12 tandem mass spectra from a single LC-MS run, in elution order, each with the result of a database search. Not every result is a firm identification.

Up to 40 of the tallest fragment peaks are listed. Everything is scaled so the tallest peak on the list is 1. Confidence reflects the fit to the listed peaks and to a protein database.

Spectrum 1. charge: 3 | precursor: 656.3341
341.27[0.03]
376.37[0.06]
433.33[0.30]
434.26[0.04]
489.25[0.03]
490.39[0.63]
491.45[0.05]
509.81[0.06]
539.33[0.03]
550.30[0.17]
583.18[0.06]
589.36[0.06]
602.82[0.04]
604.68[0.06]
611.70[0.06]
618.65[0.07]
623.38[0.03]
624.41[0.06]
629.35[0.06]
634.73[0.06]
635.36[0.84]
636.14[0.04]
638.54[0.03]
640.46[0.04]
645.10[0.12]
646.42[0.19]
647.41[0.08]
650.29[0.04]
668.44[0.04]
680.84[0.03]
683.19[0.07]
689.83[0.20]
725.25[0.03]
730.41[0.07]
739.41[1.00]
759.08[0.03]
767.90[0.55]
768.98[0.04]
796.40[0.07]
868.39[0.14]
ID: HIGADC(cam)DVPAGDIGVGGK(tmt)
Match confidence: high, 90%
Other candidates: none found
Calculated monoisotopic mass: 1965.9781 Da; From protein: Glutamate dehydrogenase (PAPYR_7442, A0ABQ8UCY7)
Ions assigned: 739.41 b15++, 490.39 y3+, 767.90 b16++, 433.33 y2+, 689.83 b14++, 646.42 y5+, 550.30 y10++, 868.39 b8+, 647.41 y5+ isotope, 796.40 b17++, 589.36 y4+, 376.37 y1+, 491.45 y3+ isotope, 434.26 y2+ isotope

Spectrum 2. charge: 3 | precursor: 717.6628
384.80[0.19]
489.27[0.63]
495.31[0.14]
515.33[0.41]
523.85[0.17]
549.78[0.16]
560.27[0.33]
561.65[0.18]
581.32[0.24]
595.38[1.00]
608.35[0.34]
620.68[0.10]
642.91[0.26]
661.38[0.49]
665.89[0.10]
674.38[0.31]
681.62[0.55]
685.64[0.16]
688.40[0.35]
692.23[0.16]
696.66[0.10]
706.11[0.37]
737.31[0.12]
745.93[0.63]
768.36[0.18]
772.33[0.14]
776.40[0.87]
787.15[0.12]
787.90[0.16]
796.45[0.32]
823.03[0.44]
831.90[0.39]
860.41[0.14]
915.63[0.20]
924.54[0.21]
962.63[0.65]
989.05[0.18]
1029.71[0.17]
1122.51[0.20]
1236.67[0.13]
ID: (tmt)-HGAIC(cam)FNC(cam)WDTAGQER
Match confidence: very high, 99%
Other candidates: none found
Calculated monoisotopic mass: 2149.9625 Da; From protein: GTP-binding nuclear protein (PAPYR_169, A0ABQ8UYU6)
Ions assigned: 595.38 b8++, 776.40 y7+, 745.93 b10++, 489.27 y4+, 661.38 y6+, 823.03 b12-H2O++, 515.33 b7++, 831.90 b12++, 688.40 b9++, 608.35 b4+, 560.27 y5+, 796.45 b11++, 924.54 b14++, 1122.51 y9+, 915.63 b14-H2O++ or b6+, 384.80 b5++, 561.65 y9++, 768.36 b5+, 989.05 b15++, 692.23 y11++, 860.41 b13++, 495.31 b3+, 772.33 y12++, 1236.67 y10+, 737.31 b10-NH3++ or b10-H2O++

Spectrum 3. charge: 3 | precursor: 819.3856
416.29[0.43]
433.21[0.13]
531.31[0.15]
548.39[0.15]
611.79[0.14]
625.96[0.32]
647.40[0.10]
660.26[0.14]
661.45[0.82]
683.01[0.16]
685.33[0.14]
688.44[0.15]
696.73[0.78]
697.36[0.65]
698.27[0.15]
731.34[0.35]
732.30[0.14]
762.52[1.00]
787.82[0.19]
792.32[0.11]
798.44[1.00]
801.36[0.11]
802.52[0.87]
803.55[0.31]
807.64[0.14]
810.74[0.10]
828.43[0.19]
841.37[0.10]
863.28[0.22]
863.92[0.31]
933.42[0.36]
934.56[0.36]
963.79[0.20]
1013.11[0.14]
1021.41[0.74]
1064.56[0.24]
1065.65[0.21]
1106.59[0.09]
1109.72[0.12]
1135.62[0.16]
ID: (tmt)-ADRDESSPYAAMMAAQ(deam)DVAAR
Match confidence: very high, 98%
Other candidates: none found
Calculated monoisotopic mass: 2455.1311 Da; From protein: Small subunit ribosomal protein S14e (PAPYR_1246, A0ABQ9YMN4)
Ions assigned: 798.44 b5-H2O+, 762.52 b12++, 802.52 y8+, 661.45 b10++, 696.73 b11++, 1021.41 y19++ or b17++, 416.29 y4+ or b2+, 933.42 y9+, 731.34 y7+, 625.96 b9++, 803.55 y8+ isotope, 1064.56 y10+, 863.28 b14++, 963.79 b16++, 1135.62 y11+, 531.31 y5+, 685.33 y13++, 732.30 y7+ isotope, 660.26 y6+

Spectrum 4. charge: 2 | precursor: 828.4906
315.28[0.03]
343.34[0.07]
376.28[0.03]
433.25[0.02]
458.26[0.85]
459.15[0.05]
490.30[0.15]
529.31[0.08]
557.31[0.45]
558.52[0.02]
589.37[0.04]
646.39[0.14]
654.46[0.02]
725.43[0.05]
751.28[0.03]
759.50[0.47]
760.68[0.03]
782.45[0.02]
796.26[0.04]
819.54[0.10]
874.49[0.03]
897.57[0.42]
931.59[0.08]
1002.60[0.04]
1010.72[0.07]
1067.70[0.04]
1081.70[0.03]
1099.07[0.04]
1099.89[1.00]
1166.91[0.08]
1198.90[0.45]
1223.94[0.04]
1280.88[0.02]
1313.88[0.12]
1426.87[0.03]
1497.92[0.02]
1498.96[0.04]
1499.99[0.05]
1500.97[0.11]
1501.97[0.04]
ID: (tmt)-IDVPAGDIGVGGK(tmt)
Match confidence: very high, 99%
Other candidates: none found
Calculated monoisotopic mass: 1654.9660 Da; From protein: Glutamate dehydrogenase (PAPYR_6291, A0ABQ8UHX7)
Ions assigned: 1099.89 y10+, 458.26 b2+, 759.50 y6+, 557.31 b3+, 1198.90 y11+, 897.57 b7+, 490.30 y3+, 646.39 y5+, 1313.88 y12+, 819.54 prec-H2O++, 1166.91 b10+, 529.31 a3+, 931.59 y8+, 1010.72 b8+, 343.34 b1+, 725.43 b5+, 459.15 b2+ isotope, 589.37 y4+, 1067.70 b9+, 1002.60 y9+, 1223.94 b11+, 760.68 y6+ isotope, 1081.70 y10-H2O+, 315.28 a1+, 376.28 y1+, 874.49 y7+, 654.46 b4+, 433.25 y2+, 1280.88 b12+, 782.45 b6+

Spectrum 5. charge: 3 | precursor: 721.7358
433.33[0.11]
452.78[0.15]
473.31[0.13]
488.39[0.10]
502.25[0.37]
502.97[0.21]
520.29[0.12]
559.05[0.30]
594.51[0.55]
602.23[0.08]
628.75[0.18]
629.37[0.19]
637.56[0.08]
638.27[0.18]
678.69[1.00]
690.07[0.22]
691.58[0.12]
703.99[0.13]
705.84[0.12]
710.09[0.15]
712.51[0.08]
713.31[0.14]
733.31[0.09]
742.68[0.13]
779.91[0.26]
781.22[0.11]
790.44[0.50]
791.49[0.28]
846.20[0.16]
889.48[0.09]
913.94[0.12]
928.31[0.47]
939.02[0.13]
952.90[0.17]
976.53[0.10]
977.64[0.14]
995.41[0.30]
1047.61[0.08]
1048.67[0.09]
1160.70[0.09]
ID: (tmt)-AHPLAANVLASVGMENAIR
Match confidence: very high, 99%
Other candidates: none found
Calculated monoisotopic mass: 2162.1833 Da; From protein: Coronin (PAPYR_8225, A0ABQ8UB24)
Ions assigned: 678.69 b12-H2O++ or y13-H2O++, 594.51 b10++, 790.44 y7+, 502.25 b8++, 559.05 b9++, 995.41 b18++, 791.49 y7+ isotope, 638.27 b11++, 846.20 b15++, 452.78 b7++, 473.31 y4+, 976.53 y9+, 733.31 y6+, 1160.70 y11+, 889.48 y8+, 1047.61 y10+, 602.23 y5+

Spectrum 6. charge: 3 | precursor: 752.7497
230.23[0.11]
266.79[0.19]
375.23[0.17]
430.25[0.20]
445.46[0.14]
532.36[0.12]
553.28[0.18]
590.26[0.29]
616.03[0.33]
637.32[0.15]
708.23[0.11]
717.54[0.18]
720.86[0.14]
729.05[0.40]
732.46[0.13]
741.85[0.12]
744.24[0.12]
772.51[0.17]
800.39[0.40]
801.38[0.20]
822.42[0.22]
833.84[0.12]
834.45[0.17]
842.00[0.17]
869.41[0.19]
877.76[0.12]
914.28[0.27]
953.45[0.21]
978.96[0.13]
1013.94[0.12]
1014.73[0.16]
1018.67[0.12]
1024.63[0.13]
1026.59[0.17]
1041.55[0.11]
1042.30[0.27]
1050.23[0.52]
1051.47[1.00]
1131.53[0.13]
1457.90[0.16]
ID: (tmt)-AQ(deam)C(cam)PIPELVEEVEK(tmt)R
Match confidence: very high, 98%
Other candidates: none found
Calculated monoisotopic mass: 2255.2237 Da; From protein: Clathrin heavy chain (PAPYR_10260, A0ABQ8U846)
Ions assigned: 729.05 y10++, 800.39 b5+, 616.03 y8++, 590.26 b3+, 914.28 y13++, 801.38 b5+ isotope, 430.25 b2+, 869.41 a6+, 266.79 y2++, 772.51 a5+, 834.45 y12++, 1026.59 b7+, 445.46 y5++, 978.96 y14++, 532.36 y2+, 1018.67 y6+, 1041.55 b14++

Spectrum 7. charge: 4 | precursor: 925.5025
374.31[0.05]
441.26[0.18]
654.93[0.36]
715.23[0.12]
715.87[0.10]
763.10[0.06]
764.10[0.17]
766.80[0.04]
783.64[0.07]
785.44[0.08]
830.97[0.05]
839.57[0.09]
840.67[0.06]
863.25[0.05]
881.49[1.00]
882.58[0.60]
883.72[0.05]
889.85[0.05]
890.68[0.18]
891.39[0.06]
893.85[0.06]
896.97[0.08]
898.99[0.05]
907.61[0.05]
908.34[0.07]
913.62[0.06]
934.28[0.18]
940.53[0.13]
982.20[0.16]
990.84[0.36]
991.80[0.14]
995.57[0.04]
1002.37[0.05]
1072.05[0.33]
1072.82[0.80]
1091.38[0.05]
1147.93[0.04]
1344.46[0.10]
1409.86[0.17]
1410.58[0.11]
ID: (tmt)-K(tmt)EVEEAGPEVGPVTVYPLYSTLPPQQQQR with an M+1 precursor
Match confidence: high, 85%
Other candidates: none found
Calculated monoisotopic mass: 3696.9769 Da; From protein: RNA helicase (PAPYR_278, A0ABQ8UVB4)
Ions assigned: 881.49 y7+, 882.58 y7+ isotope, 990.84 b15++, 1072.05 b16++, 441.26 y7++, 890.68 b13++, 764.10 b10++

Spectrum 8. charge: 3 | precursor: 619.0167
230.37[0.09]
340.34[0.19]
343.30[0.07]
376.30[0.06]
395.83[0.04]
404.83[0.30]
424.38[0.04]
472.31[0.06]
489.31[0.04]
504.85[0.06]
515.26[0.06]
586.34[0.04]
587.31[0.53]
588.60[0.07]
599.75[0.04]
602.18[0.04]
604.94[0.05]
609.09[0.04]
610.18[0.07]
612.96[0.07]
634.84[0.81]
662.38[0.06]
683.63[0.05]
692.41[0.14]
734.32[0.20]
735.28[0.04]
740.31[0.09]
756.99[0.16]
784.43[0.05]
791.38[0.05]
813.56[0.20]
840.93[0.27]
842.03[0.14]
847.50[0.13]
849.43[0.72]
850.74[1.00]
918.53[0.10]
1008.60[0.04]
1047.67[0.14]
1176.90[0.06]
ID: (tmt)-LQ(deam)DFLAEEFK(tmt)R
Match confidence: very high, 99%
Other candidates: none found
Calculated monoisotopic mass: 1854.0293 Da
Ions assigned: 634.84 y8++, 587.31 b3+, 404.83 y4++, 840.93 b10++, 734.32 b4+, 340.34 y3++, 756.99 y10++, 1047.67 b7+, 692.41 y9++, 847.50 b5+, 918.53 b6+, 343.30 b1+, 504.85 y6++, 472.31 b2+, 791.38 y4-NH3+, 424.38 b5++, 1008.60 y6+, 735.28 b4+ isotope

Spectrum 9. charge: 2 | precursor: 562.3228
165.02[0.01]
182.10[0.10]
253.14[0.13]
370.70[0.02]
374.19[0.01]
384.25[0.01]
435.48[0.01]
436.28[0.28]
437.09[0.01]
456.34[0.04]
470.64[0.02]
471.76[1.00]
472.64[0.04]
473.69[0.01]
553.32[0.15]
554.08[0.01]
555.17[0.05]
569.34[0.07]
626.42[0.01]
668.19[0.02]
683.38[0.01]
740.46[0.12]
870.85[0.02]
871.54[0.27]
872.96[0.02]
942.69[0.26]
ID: (tmt)-LLIGGGMAY
Match confidence: very high, 99%
Other candidates: none found
Calculated monoisotopic mass: 1122.6310 Da; From protein: Phosphoglycerate kinase (PGK, A0SNX2)
Ions assigned: 871.54 b7+, 942.69 b8+, 553.32 prec-H2O++, 253.14 y2+, 740.46 b6+, 182.10 y1+, 569.34 b3+, 555.17 y6+, 456.34 b2+, 626.42 b4+

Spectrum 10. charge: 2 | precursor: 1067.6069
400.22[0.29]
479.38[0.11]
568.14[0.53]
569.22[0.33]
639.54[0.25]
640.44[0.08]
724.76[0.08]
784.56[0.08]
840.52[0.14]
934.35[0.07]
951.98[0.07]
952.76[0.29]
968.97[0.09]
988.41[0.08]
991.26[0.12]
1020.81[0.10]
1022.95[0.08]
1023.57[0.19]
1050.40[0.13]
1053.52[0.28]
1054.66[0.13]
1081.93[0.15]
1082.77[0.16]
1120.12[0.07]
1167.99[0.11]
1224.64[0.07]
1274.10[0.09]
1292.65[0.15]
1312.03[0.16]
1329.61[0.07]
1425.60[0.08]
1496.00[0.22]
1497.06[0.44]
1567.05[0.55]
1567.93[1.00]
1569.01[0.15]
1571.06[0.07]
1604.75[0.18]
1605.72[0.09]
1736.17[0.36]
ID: (tmt)-VALDIVAGLTQGGAAPAPAAAA
Match confidence: high, 90%
Other candidates: none found
Calculated monoisotopic mass: 2133.1997 Da; From protein: NAD(P) transhydrogenase, mitochondrial (PAPYR_8461, B0F474)
Ions assigned: 1567.05 b15+, 568.14 y7+, 400.22 y5+ or b2+, 952.76 y12+, 1053.52 y13+, 639.54 y8+, 1496.00 b14+, 1604.75 y19-NH3+, 1081.93 b9+, 1292.65 b11-H2O+, 840.52 b6+, 1054.66 y13+ isotope, 1605.72 y19-NH3+ isotope, 640.44 y8+ isotope

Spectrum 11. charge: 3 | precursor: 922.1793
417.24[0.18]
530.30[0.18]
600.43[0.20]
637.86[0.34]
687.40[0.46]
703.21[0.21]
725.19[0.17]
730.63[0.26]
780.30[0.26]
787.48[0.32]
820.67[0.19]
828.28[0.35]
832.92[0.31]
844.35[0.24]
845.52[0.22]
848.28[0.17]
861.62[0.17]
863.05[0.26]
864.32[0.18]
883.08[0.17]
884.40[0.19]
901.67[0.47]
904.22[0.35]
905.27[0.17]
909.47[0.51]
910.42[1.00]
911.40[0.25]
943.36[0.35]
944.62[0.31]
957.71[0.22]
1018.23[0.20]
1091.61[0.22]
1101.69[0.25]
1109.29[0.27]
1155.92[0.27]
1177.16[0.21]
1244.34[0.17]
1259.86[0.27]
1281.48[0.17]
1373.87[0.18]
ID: (tmt)-GLQGFLVFNSVGGGTGSGLGSLLLER
Match confidence: high, 90%
Other candidates: none found
Calculated monoisotopic mass: 2763.5122 Da; From protein: Tubulin alpha chain (PAPYR_3322, A0ABQ8UMB2)
Ions assigned: 687.40 y15++, 904.22 b17++, 787.48 y7+, 832.92 b15++, 944.62 b7+, 1109.29 b22-H2O++, 1259.86 y13+, 780.30 y17++, 730.63 y6+, 1101.69 y11+, 957.71 y9+, 1091.61 b8+, 1018.23 b20++, 417.24 y3+, 530.30 y4+, 1373.87 y15+ or b11-H2O+, 725.19 b12++

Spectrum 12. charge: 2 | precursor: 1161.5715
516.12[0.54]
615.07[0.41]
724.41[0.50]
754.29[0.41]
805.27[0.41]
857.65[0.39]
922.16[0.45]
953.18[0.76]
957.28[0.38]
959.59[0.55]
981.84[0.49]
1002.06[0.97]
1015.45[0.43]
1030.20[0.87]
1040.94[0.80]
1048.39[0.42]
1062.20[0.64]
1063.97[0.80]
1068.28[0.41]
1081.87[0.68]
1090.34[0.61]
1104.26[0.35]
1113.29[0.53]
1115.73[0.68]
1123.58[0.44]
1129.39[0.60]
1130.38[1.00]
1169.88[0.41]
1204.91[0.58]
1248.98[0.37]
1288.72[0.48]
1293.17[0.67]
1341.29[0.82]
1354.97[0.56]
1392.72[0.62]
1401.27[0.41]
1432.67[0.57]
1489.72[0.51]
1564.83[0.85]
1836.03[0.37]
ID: (tmt)-SGAAVSMPGMMDTVLNLGLND
Match confidence: moderate, 75%
Other candidates: none found
Ions assigned: 1564.83 b14+, 1392.72 y13+, 959.59 a9+, 1489.72 y14+, 857.65 y8+

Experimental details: The biological source of the sample is Paratrimastix pyriformis. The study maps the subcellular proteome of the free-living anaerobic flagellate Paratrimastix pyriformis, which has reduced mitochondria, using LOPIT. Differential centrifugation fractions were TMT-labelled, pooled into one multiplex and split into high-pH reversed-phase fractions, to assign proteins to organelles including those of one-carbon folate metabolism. The sample: material: cells; tmt channels: differential centrifugation subcellular fractions (LOPIT). Proteolysis: trypsin. The peptide ions were fragmented by CID; the mass spectrometer was Orbitrap Fusion. The fragment scans are low resolution (about ±0.5 m/z).